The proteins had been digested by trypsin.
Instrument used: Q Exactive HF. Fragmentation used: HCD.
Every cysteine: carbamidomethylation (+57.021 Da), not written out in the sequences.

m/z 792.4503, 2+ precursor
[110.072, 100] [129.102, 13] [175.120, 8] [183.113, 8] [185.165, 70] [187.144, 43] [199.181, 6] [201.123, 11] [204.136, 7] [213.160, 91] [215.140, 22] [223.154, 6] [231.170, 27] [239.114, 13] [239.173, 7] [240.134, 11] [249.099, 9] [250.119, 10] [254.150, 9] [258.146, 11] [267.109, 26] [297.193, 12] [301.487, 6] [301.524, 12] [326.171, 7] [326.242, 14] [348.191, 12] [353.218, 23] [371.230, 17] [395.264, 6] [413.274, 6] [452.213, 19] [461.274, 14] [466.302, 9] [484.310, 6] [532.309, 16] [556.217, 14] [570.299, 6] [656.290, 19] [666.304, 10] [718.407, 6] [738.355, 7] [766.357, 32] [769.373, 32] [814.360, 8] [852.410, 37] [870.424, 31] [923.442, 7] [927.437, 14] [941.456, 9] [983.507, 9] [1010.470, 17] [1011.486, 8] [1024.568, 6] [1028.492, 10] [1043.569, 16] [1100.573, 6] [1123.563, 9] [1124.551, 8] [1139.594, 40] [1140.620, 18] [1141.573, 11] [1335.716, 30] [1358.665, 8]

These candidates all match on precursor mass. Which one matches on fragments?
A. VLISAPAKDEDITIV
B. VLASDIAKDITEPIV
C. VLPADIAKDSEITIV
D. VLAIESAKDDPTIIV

Selected: A, VLISAPAKDEDITIV. Count the b and y ions that match: 9 for A, 3 for B, 4 for C and 4 for D.

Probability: 99%
Assignments:
a2+	185.165
b2+	213.160
y2+	231.170
internal APA	240.134
internal PAK	297.193
b3+	326.242
b4-H2O+	395.264
b4+	413.274
b5-H2O+	466.302
b5+	484.310
b11++	570.299
internal PAKDED	656.290
b10+	1024.568
y10+	1100.573
b11+	1139.594
b13-H2O+	1335.716